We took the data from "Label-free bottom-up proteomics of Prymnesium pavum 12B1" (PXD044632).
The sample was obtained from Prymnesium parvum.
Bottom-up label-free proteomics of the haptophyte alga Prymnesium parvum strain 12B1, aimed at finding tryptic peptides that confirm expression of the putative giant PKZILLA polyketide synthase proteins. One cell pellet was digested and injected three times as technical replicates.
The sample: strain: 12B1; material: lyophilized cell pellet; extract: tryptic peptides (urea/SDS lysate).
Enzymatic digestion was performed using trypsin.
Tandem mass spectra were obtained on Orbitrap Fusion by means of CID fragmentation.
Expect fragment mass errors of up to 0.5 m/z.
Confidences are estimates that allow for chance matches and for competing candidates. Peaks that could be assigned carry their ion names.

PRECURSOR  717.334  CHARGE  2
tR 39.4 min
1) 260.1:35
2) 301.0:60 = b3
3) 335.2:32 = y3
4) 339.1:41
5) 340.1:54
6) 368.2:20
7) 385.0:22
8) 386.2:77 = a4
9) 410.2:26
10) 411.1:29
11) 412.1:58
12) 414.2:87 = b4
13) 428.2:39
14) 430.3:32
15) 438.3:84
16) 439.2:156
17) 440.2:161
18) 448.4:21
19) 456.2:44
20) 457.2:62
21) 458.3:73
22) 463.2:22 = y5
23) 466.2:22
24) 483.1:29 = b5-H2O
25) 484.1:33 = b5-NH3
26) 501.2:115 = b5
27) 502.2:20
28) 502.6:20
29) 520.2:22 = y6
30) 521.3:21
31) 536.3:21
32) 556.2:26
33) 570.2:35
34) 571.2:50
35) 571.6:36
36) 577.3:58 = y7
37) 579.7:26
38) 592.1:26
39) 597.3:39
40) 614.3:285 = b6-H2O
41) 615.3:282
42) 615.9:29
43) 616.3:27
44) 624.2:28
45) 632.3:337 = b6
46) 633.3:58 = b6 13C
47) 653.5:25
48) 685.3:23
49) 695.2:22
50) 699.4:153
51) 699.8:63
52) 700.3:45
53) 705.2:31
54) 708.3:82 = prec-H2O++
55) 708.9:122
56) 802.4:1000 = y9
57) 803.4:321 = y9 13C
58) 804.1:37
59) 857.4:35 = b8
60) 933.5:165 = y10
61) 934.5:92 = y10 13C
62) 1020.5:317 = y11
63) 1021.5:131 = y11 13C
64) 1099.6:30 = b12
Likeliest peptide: ADNLSMPQGGGASTK
Confidence: 99%
Could also be: none
Elemental formula: C57H96N18O23S | Monoisotopic mass: 1432.6616 Da | Matched intensity: 61% | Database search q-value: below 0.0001 | Protein: Uncharacterized protein (AB1Y20_009519, A0AB34K4G8) | Species: Prymnesium parvum | Observed mass: 1432.653 Da | Order not shown by the fragments: A1-N3, P7-Q8, G11-A12, S13-K15